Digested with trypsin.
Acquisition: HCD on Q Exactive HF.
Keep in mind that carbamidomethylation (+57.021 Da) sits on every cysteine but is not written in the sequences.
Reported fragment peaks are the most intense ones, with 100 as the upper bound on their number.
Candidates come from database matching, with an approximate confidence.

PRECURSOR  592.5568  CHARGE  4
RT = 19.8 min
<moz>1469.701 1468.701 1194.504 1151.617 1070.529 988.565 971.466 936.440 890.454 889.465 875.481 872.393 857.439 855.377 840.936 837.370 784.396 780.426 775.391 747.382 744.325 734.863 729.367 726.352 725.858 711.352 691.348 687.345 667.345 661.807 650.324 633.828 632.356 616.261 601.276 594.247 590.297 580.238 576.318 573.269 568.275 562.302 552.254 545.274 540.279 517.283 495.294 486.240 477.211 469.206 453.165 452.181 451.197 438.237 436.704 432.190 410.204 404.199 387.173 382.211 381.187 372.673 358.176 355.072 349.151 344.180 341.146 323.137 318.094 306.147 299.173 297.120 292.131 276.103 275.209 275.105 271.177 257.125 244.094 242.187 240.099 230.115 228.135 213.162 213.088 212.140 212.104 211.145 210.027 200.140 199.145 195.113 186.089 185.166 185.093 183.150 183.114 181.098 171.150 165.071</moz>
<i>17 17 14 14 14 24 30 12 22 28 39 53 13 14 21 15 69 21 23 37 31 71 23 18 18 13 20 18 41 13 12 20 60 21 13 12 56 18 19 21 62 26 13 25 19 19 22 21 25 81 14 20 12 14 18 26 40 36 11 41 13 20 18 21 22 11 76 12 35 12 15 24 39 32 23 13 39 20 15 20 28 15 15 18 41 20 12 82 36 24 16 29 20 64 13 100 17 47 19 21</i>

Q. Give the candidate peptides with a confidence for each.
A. YQGAGIPLVSDDYLKDHGYKK
Match confidence: 99%
Also possible: n/a

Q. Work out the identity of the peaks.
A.
y2	275.21
y4	495.29
y5	632.36
y6	747.38
y7	875.48
y7^2	438.24
y8	988.57
y9	1151.62
y9^2	576.32
y10^2	633.83
y11^2	691.35
y12	1468.70
y12^2	734.86
y13^2	784.40
y14^2	840.94
y15^2	889.47
b2	292.13
b3	349.15
b5	477.21
b6	590.30
b7	687.35
y6-H2O	729.37
y12-H2O^2	725.86
y12-NH3^2	726.35
y13-H2O^2	775.39
b2-NH3	275.11
b6-NH3	573.27
a6	562.30
internal GAG	186.09
internal QGA	257.13
internal GAGI	299.17
internal SDD	318.09
internal KDH	381.19
y12+i	1469.70

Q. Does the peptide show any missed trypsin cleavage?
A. Missed cleavage count: 2; located after K15 and K20.